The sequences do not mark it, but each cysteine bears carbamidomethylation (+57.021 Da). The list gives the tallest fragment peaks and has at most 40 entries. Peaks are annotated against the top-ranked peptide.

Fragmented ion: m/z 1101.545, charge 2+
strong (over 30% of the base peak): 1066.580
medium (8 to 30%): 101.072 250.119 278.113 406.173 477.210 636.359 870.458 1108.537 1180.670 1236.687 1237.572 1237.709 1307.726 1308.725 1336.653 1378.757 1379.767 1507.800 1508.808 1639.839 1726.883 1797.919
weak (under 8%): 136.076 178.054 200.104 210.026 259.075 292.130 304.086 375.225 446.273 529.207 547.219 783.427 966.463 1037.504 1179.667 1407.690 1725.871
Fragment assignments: 636.359 y6; 783.427 y7; 870.458 y8; 1066.580 y10; 1179.667 y11; 1236.687 y12; 1307.726 y13; 1378.757 y14; 1507.800 y15; 1725.871 y17; 278.113 b2; 406.173 b3; 477.210 b4; 547.219 b5-NH3; 250.119 a2; 200.104 int QA; 292.130 int YQ; 101.072 immonium Q; 136.076 immonium Y; 1379.767 y14 isotope; 1508.808 y15 isotope
Call: NYQASMEAAGIPVSFGGHRPL, firm
Modifications: none
Chemical formula: C97H148N28O29S
Share of listed intensity explained: 64%
Bond coverage: 12 of 20
Taxon: Homo sapiens
Cleavage: one end was not made by the enzyme
Residues whose order the peaks leave open: N1-Y2, S5-M6, P12-V13, G16-L21

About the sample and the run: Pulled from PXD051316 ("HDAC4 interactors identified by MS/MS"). Species sampled: Homo sapiens. Conditions of this sample: strain: SK-LMS-1; material: cell lysate; genotype: HDAC4-GFP expression; treatment: HDAC4-GFP pull-down (GFP-Trap beads); extract: immunoprecipitate, in-gel trypsin digest; method: nano LC-MS/MS, Top20 data-dependent acquisition. The protease used was trypsin. Precursor fragmentation: HCD.